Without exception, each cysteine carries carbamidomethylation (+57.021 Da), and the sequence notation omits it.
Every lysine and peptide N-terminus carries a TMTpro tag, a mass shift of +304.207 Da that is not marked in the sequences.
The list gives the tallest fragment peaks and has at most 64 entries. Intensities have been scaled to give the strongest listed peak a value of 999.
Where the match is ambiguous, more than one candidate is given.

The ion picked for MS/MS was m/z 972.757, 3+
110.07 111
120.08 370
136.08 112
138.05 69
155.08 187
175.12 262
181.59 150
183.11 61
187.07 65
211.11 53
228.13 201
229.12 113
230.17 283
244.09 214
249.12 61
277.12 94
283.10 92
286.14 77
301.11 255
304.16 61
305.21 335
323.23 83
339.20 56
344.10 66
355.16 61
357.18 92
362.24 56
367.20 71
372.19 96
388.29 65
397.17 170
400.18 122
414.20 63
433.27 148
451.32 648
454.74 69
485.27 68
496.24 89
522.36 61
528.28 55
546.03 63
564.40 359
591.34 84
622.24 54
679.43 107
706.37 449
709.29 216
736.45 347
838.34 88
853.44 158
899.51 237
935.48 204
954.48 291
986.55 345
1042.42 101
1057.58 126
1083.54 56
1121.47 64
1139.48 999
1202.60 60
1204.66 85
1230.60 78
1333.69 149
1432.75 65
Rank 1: QTGDFTFECNCLPGFEGSTCER
Conf.: 99%
Modifications: only the fixed ones; Matched intensity: 38%; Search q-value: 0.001; Source protein: Neurogenic locus notch homolog protein 2 (Notch2, O35516); Residues: 238-259; Order not shown by the fragments: T2-G3, F7-E8, C9-L12, G14-F15, G17-C20
Peak annotations: y1 = 175.12, y2 = 304.16, y6 = 709.29, y7 = 838.34, y9 = 1042.42, y10 = 1139.48, b1 = 433.27, b3 = 591.34, b4 = 706.37, b5 = 853.44, b6 = 954.48, b8 = 1230.60, y10-H2O = 1121.47, b7-H2O = 1083.54, a8 = 1202.60, immonium F = 120.08, whole tag = 305.21

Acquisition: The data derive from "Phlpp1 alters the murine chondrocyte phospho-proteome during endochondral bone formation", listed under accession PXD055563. This one is from Mus musculus. Conditions of this sample: material: chondrocytes; extract: total protein (unenriched); fraction: 07. Cleaved with trypsin. The data come from Orbitrap Fusion Lumos.